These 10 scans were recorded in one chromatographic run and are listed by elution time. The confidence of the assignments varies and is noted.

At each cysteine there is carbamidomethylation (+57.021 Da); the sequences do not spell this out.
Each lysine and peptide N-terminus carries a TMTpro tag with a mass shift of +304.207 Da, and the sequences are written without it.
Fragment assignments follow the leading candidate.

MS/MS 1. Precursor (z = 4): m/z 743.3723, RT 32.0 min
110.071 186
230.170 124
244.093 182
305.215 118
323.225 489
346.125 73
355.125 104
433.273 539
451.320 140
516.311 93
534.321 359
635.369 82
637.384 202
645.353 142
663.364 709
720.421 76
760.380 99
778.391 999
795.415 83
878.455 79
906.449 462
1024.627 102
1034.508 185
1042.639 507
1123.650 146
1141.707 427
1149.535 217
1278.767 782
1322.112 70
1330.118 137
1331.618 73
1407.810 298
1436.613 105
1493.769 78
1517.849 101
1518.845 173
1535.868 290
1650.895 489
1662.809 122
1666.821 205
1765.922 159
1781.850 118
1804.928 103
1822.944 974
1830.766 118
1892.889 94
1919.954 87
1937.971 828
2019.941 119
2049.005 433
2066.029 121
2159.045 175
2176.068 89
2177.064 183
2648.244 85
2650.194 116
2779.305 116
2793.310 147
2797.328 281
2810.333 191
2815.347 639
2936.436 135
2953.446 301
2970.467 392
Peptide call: no reliable match

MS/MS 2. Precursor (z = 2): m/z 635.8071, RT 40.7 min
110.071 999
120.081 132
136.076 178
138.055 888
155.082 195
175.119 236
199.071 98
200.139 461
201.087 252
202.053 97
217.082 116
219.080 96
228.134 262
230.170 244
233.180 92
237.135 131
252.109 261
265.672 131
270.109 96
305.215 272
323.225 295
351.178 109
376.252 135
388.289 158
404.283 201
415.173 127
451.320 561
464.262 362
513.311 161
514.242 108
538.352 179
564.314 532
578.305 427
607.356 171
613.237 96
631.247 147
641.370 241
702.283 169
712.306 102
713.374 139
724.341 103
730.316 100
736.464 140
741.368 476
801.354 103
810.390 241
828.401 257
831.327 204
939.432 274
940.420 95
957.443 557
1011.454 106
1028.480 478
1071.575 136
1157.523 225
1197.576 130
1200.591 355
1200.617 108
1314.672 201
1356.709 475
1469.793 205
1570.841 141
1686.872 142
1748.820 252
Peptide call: none found

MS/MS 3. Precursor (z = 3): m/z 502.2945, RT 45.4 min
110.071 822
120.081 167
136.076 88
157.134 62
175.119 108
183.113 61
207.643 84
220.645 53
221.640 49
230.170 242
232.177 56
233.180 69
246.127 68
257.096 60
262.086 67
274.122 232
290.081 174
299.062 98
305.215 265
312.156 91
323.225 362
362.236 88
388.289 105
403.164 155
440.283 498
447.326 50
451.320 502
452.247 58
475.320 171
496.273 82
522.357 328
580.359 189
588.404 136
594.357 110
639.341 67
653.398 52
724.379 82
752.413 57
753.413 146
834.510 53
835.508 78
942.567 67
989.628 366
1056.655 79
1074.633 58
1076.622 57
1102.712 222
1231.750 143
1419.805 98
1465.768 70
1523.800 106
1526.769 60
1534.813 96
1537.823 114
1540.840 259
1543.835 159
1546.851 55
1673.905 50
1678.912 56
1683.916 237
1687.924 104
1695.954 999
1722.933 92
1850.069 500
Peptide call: unidentified

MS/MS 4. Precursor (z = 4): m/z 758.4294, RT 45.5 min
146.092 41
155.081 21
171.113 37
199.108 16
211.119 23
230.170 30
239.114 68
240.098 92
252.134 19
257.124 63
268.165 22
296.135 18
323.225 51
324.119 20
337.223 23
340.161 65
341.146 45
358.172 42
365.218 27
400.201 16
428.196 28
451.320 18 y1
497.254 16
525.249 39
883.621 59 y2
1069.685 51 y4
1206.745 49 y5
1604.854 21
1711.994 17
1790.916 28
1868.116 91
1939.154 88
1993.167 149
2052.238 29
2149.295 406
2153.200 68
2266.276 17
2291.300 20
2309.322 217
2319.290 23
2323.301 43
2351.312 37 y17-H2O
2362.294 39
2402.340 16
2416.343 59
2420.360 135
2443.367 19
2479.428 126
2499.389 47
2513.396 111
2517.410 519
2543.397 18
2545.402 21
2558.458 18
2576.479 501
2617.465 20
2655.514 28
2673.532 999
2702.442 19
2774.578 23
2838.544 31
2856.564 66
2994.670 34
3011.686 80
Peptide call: QQTPPGLCPLAGNSVHADKK
Est. probability: 0.60

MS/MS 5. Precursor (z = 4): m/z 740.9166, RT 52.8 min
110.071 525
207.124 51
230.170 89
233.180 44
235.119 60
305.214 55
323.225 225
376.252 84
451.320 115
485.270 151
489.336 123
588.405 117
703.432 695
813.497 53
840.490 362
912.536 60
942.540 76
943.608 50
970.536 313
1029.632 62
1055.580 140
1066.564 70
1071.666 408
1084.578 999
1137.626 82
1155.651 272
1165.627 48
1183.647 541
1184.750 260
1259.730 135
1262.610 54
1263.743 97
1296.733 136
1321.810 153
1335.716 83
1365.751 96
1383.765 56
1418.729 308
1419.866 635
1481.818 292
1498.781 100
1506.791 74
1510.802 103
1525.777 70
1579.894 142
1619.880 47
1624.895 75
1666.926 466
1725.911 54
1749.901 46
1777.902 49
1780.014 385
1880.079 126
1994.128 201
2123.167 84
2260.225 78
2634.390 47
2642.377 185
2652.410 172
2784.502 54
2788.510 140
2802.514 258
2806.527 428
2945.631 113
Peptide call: none found

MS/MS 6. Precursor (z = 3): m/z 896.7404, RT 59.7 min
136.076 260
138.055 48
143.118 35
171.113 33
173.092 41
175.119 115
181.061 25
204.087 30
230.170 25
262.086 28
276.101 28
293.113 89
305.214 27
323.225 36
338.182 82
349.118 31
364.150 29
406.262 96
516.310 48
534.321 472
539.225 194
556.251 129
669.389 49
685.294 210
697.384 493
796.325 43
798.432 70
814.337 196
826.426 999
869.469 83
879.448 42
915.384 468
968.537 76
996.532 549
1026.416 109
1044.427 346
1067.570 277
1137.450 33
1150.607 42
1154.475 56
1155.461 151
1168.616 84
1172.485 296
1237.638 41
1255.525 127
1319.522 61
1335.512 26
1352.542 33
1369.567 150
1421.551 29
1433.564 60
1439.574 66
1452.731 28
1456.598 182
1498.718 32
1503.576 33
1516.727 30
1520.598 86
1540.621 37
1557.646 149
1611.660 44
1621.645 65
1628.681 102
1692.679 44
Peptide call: no peptide assigned

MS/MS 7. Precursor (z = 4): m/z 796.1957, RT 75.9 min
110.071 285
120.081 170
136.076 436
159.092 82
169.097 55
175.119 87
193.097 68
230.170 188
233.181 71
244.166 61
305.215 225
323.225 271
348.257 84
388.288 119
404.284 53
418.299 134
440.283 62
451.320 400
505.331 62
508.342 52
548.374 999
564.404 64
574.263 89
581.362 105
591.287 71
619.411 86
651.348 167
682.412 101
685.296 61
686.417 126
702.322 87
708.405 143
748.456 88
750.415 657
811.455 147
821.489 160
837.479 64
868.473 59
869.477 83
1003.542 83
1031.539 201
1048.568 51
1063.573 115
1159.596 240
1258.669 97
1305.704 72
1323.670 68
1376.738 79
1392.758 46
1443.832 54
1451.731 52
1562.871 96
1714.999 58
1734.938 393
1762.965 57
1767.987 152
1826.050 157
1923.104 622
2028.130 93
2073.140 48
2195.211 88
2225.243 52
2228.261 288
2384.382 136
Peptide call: unknown

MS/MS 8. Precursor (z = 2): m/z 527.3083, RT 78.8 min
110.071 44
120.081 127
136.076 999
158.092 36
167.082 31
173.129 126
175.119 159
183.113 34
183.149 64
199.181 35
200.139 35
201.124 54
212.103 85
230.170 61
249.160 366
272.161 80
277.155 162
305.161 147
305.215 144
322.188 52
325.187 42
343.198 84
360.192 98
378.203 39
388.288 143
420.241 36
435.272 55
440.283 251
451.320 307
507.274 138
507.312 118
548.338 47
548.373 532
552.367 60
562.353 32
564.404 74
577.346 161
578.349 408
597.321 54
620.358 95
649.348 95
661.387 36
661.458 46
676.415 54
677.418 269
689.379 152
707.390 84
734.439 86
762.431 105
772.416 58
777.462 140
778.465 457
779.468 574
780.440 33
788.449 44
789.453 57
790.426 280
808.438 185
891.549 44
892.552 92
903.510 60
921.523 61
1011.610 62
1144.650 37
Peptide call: no reliable match

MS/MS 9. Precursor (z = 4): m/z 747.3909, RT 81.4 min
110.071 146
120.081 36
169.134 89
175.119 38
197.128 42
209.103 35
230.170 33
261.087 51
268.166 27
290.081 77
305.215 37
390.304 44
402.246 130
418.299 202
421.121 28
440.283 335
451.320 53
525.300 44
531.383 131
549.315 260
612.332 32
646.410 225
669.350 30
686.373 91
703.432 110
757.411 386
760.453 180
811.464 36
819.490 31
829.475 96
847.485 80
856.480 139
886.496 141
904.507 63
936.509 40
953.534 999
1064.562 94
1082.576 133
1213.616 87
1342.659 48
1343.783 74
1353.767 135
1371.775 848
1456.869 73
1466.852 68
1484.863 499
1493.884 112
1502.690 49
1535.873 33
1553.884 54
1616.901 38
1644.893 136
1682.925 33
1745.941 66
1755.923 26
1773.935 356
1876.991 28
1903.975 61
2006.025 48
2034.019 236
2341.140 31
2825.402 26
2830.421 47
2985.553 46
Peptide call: no confident match

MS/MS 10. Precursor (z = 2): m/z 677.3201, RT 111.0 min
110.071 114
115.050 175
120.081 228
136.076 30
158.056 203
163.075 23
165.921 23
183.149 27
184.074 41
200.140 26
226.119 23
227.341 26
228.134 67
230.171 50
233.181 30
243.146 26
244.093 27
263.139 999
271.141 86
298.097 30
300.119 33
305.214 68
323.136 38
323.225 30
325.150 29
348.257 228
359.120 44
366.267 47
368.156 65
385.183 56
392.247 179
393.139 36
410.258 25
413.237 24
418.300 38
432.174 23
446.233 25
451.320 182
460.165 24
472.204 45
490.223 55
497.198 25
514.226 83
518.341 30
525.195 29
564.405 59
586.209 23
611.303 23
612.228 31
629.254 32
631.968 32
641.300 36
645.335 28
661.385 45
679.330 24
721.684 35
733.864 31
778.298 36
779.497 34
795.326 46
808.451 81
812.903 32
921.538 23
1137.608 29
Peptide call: unknown

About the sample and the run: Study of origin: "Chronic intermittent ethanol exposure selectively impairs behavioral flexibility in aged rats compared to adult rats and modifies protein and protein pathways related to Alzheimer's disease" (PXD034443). The sample was prepared from Rattus norvegicus. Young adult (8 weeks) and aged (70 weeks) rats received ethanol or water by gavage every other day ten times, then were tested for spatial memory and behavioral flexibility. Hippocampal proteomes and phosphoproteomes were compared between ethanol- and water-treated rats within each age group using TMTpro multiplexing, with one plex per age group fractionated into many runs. Sample details: material: hippocampus; time: young adult (8 weeks old at start); tmt mix: ethanol gavage and water gavage rats; fraction: 11. Digestion: trypsin. Mass spectrometer: Q Exactive HF.